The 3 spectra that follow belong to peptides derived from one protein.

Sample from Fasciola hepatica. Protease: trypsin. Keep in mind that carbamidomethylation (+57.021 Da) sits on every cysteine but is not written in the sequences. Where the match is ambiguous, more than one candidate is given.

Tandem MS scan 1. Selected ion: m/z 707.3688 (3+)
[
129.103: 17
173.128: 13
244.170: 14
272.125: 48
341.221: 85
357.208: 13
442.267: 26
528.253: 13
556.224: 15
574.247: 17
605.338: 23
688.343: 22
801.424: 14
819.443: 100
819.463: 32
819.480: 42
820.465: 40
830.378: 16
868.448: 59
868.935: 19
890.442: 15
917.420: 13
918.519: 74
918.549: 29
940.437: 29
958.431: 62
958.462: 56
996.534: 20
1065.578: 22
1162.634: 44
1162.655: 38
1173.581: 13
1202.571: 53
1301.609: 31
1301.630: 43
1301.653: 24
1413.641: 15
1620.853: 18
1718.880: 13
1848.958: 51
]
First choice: GDVIDSDKQPFVITYTPPK (confidence 99%)
Explained peaks:
* 341.221 = y3
* 918.519 = y8
* 868.448 = y15++
* 958.462 = b9
* 1202.571 = b11
* 1848.958 = y16
* 272.125 = b3
* 1301.630 = b12
* 1162.655 = y10
* 819.463 = y7
* 940.437 = b9-H2O
* 442.267 = y4
* 605.338 = y5
* 1065.578 = y9
* 1620.853 = y14
* 129.103 = y1-H2O
* 830.378 = b8
* 890.442 = b16++
* 244.170 = y2
* 528.253 = b10++
* 1718.880 = y15-NH3

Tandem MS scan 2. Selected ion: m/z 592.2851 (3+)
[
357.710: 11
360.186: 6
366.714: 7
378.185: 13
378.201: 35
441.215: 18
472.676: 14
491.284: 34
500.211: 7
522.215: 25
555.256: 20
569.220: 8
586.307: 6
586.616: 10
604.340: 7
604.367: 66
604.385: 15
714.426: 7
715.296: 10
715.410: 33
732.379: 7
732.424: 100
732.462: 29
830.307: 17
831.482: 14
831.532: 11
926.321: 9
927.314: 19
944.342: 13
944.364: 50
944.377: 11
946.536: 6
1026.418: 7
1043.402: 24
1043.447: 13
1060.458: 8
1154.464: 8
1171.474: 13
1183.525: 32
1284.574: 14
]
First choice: SPGAQNCDNVQLISGSK (confidence 98%)
Explained peaks:
* 732.424 = y7
* 604.367 = y6
* 378.201 = y4
* 491.284 = y5
* 715.410 = y7-NH3
* 1043.402 = b10
* 555.256 = b6
* 927.314 = b9-NH3
* 441.215 = b5
* 830.307 = b8
* 831.482 = y8
* 1284.574 = b12
* 1171.474 = b11
* 944.342 = b9
* 357.710 = y7-H2O++
* 715.296 = b7
* 586.616 = parent-NH3+++
* 1154.464 = b11-NH3
* 366.714 = y7++
* 714.426 = y7-H2O
* 360.186 = y4-H2O

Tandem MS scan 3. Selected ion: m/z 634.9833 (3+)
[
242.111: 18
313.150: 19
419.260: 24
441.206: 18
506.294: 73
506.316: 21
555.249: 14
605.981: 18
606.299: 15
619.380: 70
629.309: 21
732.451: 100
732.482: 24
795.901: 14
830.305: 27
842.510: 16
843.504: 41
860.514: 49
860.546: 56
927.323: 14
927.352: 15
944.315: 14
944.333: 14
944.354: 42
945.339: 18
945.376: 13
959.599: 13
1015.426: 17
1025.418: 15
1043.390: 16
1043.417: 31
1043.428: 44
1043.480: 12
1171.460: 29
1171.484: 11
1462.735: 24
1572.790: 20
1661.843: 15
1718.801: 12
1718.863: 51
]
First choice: SPGAQNCDNVQLISGSKK (confidence 95%)
Explained peaks:
* 732.451 = y7
* 506.294 = y5
* 619.380 = y6
* 1718.863 = y16
* 860.514 = y8
* 944.354 = b9
* 843.504 = y8-NH3
* 1043.417 = b10
* 830.305 = b8
* 419.260 = y4
* 1462.735 = y13
* 629.309 = parent-NH3+++
* 1572.790 = y14-H2O
* 313.150 = b4
* 441.206 = b5
* 242.111 = b3
* 1015.426 = a10
* 842.510 = y8-H2O
* 1025.418 = b10-H2O
* 1661.843 = y15
* 927.323 = b9-NH3
* 555.249 = b6
* 795.901 = y14++
* 959.599 = y9
* 1171.484 = b11

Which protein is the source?
CUB domain-containing protein (D915_005998, A0A4E0R982).

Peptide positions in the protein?
GDVIDSDKQPFVITYTPPK (95-113), SPGAQNCDNVQLISGSK (239-255), SPGAQNCDNVQLISGSKK (239-256).

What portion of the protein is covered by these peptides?
10% (37 of 376 residues).